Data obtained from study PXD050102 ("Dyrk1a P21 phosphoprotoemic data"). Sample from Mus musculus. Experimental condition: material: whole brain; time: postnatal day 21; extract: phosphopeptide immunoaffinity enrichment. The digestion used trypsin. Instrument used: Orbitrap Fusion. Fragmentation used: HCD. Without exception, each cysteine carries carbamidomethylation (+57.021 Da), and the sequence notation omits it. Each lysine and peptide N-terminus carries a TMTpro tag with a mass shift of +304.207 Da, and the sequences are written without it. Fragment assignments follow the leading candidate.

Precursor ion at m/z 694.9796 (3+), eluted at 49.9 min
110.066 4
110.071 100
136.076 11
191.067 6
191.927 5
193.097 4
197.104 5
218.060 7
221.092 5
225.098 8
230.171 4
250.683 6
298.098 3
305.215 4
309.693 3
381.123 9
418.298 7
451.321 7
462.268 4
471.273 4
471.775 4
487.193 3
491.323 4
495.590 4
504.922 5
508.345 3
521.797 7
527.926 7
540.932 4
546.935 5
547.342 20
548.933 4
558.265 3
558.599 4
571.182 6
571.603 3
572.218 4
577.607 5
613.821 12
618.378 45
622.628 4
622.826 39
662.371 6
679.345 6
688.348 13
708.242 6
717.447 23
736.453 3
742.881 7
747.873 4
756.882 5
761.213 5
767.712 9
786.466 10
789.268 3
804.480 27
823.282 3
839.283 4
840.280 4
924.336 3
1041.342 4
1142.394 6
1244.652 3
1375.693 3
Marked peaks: y2 +GD at 191.07 | y5 +CGY at 571.18 | y6 +H at 708.24 | y7 +M at 839.28 | y9 +SD at 1041.34 | y10 +T at 1142.39 | b1 +L at 418.30 | b2 +E at 547.34 | b3 +A at 618.38 | b4 +V at 717.45 | b5 +S at 804.48 | b6^2 +H at 471.27 | b7^2 +T at 521.80 | b9 +SD at 1244.65 | b9^2 at 622.83 | b10 +M at 1375.69 | b10^2 at 688.35 | b11^2 +H at 756.88 | b5-H2O at 786.47 | b6-H2O^2 at 462.27 | b9-H2O^2 at 613.82 | b10-H2O^2 at 679.35 | b11-H2O^2 at 747.87 | GY-CO internal at 193.10 | SH-CO internal at 197.10 | CG internal at 218.06 | GY internal at 221.09 | SH internal at 225.10 | HC internal at 298.10 | CGY internal at 381.12 | imm H at 110.07 | imm Y at 136.08 | cleaved tag at 305.22 | b6^2 13C at 471.78 | y7 13C at 840.28
Peptide: LEAVSHTSDMHCGYGD
Assignment confidence: 99%
PTMs: only the fixed ones | Molecular formula: C80[13C]7H132N22[15N]2O31S2 | Theoretical neutral mass: 2081.9107 Da | Backbone bonds with an ion: 11 of 15 | Organism: Mus musculus | Measured neutral mass: 2081.917 Da